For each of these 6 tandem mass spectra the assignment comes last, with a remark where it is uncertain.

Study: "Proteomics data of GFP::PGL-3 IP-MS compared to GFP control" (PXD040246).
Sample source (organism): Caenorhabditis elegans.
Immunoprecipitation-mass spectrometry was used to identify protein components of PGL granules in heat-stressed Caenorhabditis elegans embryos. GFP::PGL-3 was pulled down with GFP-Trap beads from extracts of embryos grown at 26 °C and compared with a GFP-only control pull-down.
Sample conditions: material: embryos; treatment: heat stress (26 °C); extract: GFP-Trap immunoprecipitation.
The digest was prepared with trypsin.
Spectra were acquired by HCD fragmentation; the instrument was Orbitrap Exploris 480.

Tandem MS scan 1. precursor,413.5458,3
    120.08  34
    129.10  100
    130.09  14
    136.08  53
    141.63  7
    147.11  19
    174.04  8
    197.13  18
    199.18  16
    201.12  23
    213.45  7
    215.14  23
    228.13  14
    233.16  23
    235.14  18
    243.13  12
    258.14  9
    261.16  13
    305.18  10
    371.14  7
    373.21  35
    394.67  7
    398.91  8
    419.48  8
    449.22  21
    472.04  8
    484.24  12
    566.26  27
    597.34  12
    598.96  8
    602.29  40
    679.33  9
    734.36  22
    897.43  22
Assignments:
y(1)-H2O 129.10
imm(Y) 136.08
a(2) 215.14
y(6) 734.36
y(7) 897.43
y(7)++ 449.22
y(1) 147.11
y(1)-NH3 130.09
y(2) 261.16
b(2) 243.13
Shortlist: {"LEVYDKTENK": 0.85}
Mass error: -2.8 ppm
Order taken from the database: L1-E2, D5-E8

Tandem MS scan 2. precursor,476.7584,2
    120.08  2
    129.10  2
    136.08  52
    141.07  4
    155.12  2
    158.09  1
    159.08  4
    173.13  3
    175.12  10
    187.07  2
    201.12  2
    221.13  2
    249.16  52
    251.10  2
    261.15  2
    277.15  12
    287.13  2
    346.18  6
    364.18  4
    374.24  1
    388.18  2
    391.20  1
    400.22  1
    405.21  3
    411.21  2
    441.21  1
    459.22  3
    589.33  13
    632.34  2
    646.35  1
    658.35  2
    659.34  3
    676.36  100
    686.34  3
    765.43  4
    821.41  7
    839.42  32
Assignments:
y(6) 676.36
a(2) 249.16
imm(Y) 136.08
y(7) 839.42
y(5) 589.33
b(2) 277.15
y(1) 175.12
y(7)-H2O 821.41
b(3)-H2O 346.18
b(3) 364.18
internal SI-CO 173.13
y(3) 405.21
y(6)-NH3 659.34
y(4)-NH3 459.22
y(6)-H2O 658.35
internal SI 201.12
internal YS 251.10
y(3)-NH3 388.18
y(7)-H2O++ 411.21
y(2)-NH3 287.13
y(1)-NH3 158.09
Shortlist: {"IYSIATER": 0.85}
Mass error: -0.3 ppm
Order taken from the database: I4-A5, T6-E7

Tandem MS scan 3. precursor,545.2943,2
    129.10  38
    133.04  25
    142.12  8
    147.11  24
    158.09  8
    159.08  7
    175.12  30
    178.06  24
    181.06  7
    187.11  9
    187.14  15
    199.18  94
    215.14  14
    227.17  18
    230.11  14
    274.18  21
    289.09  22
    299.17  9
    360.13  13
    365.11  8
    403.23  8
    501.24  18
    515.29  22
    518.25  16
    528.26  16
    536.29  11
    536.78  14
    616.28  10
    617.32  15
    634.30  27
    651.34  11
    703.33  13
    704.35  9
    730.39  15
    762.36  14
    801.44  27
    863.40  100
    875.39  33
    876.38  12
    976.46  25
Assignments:
y(7) 863.40
a(2) 199.18
y(1)-H2O 129.10
y(5) 634.30
y(1) 147.11
b(2) 227.17
y(6) 762.36
precursor-NH3++ 536.78
precursor-H2O++ 536.29
y(5)-H2O 616.28
Shortlist: {"LITQEQETK": 0.75}

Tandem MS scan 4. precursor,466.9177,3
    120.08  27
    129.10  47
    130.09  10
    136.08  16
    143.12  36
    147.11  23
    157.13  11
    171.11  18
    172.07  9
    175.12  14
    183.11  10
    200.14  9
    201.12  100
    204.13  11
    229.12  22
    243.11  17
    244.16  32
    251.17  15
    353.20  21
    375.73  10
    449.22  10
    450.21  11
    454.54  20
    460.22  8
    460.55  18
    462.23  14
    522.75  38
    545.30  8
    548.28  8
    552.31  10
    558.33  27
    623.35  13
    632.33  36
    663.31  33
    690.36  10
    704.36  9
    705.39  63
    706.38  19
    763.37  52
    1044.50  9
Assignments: -
Shortlist: no confident match

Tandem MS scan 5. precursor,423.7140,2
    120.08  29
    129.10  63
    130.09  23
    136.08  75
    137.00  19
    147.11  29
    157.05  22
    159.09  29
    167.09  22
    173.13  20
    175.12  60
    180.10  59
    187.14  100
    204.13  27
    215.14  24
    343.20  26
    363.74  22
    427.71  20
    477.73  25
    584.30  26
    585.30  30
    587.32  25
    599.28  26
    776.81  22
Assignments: -
Shortlist: none found

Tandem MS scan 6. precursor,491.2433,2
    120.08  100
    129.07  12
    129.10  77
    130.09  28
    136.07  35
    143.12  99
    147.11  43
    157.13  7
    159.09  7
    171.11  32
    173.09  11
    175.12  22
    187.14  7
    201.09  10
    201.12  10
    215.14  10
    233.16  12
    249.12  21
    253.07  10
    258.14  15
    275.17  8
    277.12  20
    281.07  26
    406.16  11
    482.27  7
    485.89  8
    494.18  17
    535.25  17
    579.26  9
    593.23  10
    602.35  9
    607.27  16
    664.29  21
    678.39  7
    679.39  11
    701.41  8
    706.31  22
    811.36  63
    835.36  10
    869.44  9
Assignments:
imm(F) 120.08
a(2) 143.12
y(1)-H2O 129.10
y(6) 811.36
y(1) 147.11
b(2) 171.11
y(1)-NH3 130.09
y(5) 664.29
internal FE-CO 249.12
internal FE 277.12
y(4) 535.25
y(2)-NH3 258.14
internal FEE 406.16
b(7) 835.36
y(2) 275.17
Shortlist: {"AVFEEMQK": 0.75}